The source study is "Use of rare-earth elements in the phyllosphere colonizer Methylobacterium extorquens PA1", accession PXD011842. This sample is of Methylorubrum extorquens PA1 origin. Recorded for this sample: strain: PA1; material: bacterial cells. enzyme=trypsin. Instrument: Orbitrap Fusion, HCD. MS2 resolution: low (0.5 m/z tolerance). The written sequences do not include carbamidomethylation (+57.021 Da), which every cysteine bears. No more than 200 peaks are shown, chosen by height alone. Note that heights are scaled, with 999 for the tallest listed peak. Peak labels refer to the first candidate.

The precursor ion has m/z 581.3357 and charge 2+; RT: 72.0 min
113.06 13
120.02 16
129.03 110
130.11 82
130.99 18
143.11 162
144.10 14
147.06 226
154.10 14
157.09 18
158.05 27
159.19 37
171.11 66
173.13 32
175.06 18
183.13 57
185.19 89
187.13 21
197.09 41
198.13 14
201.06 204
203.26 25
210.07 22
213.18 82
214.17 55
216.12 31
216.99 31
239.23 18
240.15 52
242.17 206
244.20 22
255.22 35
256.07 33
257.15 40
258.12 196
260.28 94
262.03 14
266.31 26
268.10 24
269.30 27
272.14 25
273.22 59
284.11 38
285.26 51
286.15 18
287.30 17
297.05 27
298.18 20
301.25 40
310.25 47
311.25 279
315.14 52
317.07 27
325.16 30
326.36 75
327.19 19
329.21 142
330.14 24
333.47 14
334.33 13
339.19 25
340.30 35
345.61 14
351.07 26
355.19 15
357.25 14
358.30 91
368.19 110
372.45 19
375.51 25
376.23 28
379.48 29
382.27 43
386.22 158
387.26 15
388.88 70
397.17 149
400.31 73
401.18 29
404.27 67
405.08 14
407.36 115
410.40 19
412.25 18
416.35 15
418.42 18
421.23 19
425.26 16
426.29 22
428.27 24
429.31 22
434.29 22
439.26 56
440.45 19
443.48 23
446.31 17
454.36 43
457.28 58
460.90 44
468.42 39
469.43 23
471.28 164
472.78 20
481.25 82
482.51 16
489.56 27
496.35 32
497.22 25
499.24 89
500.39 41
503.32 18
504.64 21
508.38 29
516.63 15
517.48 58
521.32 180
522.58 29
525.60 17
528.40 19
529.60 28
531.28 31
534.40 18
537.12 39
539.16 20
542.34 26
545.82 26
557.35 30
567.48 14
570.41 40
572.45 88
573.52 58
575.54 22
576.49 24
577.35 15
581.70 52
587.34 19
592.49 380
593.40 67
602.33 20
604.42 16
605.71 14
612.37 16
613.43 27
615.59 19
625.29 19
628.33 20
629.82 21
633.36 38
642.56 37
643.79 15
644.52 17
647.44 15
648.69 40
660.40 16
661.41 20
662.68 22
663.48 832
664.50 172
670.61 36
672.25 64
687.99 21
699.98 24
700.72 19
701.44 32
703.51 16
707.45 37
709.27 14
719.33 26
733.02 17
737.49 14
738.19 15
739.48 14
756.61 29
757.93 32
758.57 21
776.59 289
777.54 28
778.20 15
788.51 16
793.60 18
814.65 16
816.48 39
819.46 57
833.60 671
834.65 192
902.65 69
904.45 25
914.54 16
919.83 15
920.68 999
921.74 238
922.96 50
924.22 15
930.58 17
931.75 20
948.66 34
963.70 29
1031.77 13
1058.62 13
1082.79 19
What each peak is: 147.06 = y_1 +K; 260.28 = y_2 +I; 407.36 = y_3 +F; 521.32 = y_4 +N; 592.49 = y_5 +A; 663.48 = y_6 +A; 776.59 = y_7 +L; 833.60 = y_8 +G; 920.68 = y_9 +S; 129.03 = b_2 +AG; 242.17 = b_3 +I; 329.21 = b_4 +S; 386.22 = b_5 +G; 499.24 = b_6 +L; 570.41 = b_7 +A; 311.25 = b_4-H2O; 368.19 = b_5-H2O; 301.25 = a_4; 358.30 = a_5; 572.45 = precursor-H2O++; 387.26 = b_5 13C; 593.40 = y_5 13C; 664.50 = y_6 13C; 777.54 = y_7 13C; 834.65 = y_8 13C; 921.74 = y_9 13C
Candidates:
1) AGISGLAANFIK 99%
Modified residues: none
Elemental formula: C53H88N14O15
Theoretical neutral mass: 1160.6554 Da
Precursor mass error: +1.3 ppm
Cleavages seen: 10 of 11
Organism: Methylorubrum extorquens
Measured neutral mass: 1160.657 Da
Residues the ladder does not order: A1-G2